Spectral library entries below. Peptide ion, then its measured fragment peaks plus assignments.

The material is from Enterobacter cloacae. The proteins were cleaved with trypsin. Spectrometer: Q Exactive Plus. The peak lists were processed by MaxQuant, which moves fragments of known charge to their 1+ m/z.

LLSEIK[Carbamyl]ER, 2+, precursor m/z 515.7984
72.082(9)
74.061(2)
84.045(3) [immonium E-H2O]
84.082(5)
86.097(100) [immonium L/I]
87.056(3)
88.040(2)
101.072(2)
102.056(2) [immonium E]
110.072(7)
120.082(3)
129.103(6)
130.066(2)
130.087(2)
136.076(18)
147.113(4)
157.134(5)
159.093(2)
169.134(8)
173.129(2) [LS-CO internal]
175.120(13) [y1]
183.113(4) [LS-H2O internal]
185.129(4)
185.165(3)
197.129(3)
199.181(34) [a2]
200.140(2)
201.124(3) [LS internal]
211.108(2)
217.083(3) [SE internal]
227.176(11) [b2]
228.135(6)
246.128(2)
304.163(3) [y2]
348.167(2)
366.179(5)
390.212(3)
467.228(2)
475.267(4) [y3]
503.296(8)
511.234(2)
529.242(3)
545.343(2)
554.258(4)
571.320(2) [y4-NH3]
588.349(7) [y4]
618.326(3)
642.329(3)
651.277(2)
668.299(4)
674.383(2)
675.343(11)
717.391(4) [y5]
732.343(5)
761.418(29)
787.397(15) [y6-NH3]
804.416(38) [y6]
833.410(7)
845.429(7)
874.503(3)
901.396(3)
915.468(2)
917.503(3) [y7]
918.426(10)
Confidence in the match: fairly high